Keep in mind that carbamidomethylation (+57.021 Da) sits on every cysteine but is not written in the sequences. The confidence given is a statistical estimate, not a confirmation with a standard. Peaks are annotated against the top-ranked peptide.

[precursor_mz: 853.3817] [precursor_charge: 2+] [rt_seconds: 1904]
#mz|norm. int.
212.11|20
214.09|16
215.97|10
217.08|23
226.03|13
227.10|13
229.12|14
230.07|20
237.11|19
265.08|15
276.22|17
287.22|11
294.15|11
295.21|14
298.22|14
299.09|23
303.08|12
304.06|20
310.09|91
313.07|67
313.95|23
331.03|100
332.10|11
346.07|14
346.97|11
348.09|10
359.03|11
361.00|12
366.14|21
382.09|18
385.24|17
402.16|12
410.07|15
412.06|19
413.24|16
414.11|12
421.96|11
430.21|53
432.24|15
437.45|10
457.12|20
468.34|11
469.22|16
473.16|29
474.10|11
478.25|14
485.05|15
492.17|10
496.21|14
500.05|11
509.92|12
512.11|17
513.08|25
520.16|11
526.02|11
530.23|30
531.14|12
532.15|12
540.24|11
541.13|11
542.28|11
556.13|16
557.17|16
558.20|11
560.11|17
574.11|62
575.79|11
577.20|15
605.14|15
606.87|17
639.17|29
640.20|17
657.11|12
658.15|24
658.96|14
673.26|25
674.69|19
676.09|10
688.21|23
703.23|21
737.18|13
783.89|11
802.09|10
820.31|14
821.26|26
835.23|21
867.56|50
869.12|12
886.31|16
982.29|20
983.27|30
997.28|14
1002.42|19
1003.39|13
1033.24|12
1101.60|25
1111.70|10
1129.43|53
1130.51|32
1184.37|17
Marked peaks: 310.09: y2, 473.16: y3, 574.11: y4, 673.26: y5, 867.56: y7, 982.29: y8, 1129.43: y9, 217.08: b2, 331.03: b3, 430.21: b4, 577.20: b5, 1033.24: b9, 313.07: b3-H2O, 412.06: b4-H2O, 560.11: b5-NH3, 821.26: b7-H2O, 303.08: a3, 402.16: a4, 474.10: y3 isotope, 1130.51: y9 isotope
Candidate: DTNVM[+15.9949]FDGHVTYYK
Match confidence: 99%
Modified residues: oxidation on M5
Precursor error: +2.0 ppm
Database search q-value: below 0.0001
From protein: Putative lipoprotein YvcA (yvcA, O06965)
Location: 115-128
Protein's organism: Bacillus subtilis

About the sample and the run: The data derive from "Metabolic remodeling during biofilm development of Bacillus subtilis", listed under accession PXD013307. The analysed material came from Bacillus subtilis subsp. subtilis NCIB 3610 = ATCC 6051 = DSM 10. Conditions of this sample: strain: NCIB 3610; material: pellicle biofilm cells; time: 32 h. Proteins were digested with trypsin. Fragmentation mode: HCD. Low-resolution MS/MS; allow 0.5 m/z on fragment masses.